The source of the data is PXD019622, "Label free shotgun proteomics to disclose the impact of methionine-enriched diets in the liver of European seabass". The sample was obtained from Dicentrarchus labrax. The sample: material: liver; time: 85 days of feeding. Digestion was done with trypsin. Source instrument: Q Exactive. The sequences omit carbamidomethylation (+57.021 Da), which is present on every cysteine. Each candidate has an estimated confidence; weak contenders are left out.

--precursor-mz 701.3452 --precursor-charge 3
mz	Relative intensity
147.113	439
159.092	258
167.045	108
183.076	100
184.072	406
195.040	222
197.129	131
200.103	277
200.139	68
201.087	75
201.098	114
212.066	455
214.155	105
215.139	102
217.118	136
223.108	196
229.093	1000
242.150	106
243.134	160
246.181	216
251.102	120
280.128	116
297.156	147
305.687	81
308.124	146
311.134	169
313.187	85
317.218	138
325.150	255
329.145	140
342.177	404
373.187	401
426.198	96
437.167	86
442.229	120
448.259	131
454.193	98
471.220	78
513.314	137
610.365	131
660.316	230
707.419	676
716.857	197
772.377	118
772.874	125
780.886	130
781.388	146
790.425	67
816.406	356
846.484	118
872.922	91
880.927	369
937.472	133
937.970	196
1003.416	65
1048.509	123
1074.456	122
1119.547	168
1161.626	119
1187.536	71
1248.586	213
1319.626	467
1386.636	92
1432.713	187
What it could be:
1. NNLEAQIAEAEERGEMAVK: secure
Molecular formula: C86H144N26O33S; Mass error: +1.3 ppm; Measured neutral mass: 2101.014 Da
Fragment ions: 147.11: y1, 183.08: internal-EA-18, 200.10: internal-AQ, 201.09: internal-EA, 201.10: a2, 212.07: b2-17, 214.16: internal-QI-28, 215.14: internal-LE-28, 229.09: b2, 242.15: internal-QI, 243.13: internal-LE, 246.18: y2, 311.13: internal-EAQ-18, 313.19: internal-AQI, 317.22: y3, 325.15: b3-17, 329.15: internal-EAQ, 342.18: b3, 442.23: internal-LEAQ, 448.26: y4, 454.19: b4-17, 471.22: b4, 660.32: y12(2+), 716.86: y13(2+), 772.38: y14-17(2+), 772.87: y14-17(2+) isotope, 780.89: y14(2+), 781.39: y14(2+) isotope, 790.43: y7, 816.41: y15(2+), 880.93: y16(2+), 937.47: y17(2+), 937.97: y17(2+) isotope, 1048.51: y9, 1119.55: y10, 1248.59: y11, 1319.63: y12, 1432.71: y13